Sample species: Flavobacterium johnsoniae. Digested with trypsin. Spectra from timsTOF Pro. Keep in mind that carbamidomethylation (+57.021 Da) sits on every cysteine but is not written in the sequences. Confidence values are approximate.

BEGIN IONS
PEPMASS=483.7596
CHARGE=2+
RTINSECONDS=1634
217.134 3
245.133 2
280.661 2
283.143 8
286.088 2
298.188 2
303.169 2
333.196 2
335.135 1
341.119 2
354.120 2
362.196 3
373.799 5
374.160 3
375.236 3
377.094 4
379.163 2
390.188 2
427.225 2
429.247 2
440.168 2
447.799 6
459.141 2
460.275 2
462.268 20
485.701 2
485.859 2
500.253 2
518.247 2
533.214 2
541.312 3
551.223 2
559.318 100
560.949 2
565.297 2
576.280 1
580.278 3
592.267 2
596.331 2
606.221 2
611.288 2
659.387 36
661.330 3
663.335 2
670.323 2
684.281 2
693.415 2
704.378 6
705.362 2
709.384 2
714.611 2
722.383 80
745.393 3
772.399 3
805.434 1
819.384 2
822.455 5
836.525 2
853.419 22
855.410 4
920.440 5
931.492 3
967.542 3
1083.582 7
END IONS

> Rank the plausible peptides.
LMYPSVTR
Confidence in the match: 99%
Runners-up: n/a

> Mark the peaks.
a2 at 217.134; b2 at 245.133; y3 at 375.236; b3-H2O at 390.188; y4 at 462.268; y5-H2O at 541.312; y5 at 559.318; y6-H2O at 704.378; y6-NH3 at 705.362; y6 at 722.383; y7 at 853.419